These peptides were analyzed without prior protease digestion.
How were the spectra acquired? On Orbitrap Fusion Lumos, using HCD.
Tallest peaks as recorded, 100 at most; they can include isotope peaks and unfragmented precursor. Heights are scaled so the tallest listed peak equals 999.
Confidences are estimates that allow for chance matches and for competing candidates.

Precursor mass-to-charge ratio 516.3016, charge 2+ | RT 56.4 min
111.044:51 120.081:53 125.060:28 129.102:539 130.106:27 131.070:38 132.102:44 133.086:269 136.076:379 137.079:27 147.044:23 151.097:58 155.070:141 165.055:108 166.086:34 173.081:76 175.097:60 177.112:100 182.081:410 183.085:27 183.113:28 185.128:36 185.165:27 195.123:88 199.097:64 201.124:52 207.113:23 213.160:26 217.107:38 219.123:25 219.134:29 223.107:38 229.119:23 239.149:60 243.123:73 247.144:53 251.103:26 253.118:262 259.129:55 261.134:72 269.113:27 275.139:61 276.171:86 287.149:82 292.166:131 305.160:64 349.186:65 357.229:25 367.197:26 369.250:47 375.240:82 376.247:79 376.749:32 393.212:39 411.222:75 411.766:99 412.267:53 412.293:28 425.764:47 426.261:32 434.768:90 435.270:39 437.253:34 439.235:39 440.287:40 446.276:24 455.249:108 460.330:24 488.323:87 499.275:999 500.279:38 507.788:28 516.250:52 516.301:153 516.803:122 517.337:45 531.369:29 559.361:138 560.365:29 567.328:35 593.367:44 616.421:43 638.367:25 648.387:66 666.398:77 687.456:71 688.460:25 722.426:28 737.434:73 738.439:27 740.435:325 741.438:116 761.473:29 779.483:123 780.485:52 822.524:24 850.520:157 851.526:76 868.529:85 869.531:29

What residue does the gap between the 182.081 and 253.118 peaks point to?
Between the peaks lies a gap of 71.037, matching alanine (A), for which the residue mass is 71.037.

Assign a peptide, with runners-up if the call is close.
YKFKVIAY
How sure: near certain

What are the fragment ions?
182.081 is y1 | 136.076 is imm. Y | 740.435 is y6 | 253.118 is y2 | 850.520 is b7 | 516.301 is precursor^2+ | 292.166 is b2 | 779.483 is b6 | 516.803 is precursor^2+ iso1 | 741.438 is y6 iso1 | 434.768 is y7^2+ | 488.323 is FKVI internal | 868.529 is y7 | 375.240 is FKV internal | 666.398 is b5 | 851.526 is b7 iso1 | 648.387 is b5-H2O | 275.139 is b2-NH3 | 120.081 is imm. F | 780.485 is b6 iso1 | 425.764 is b7^2+ | 593.367 is y5 | 439.235 is b3 | 435.270 is y7^2+ iso1 | 567.328 is b4 | 869.531 is y7 iso1 | 761.473 is b6-H2O | 507.788 is precursor-NH3^2+ | 412.293 is KVIA internal | 137.079 is imm. Y iso1 | 183.085 is y1 iso1 | 822.524 is a7

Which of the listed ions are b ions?
b2, b3, b4, b5, b6 and b7.

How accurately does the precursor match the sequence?
The calculated value is m/z 516.2999, and the resulting error is +3.4 ppm.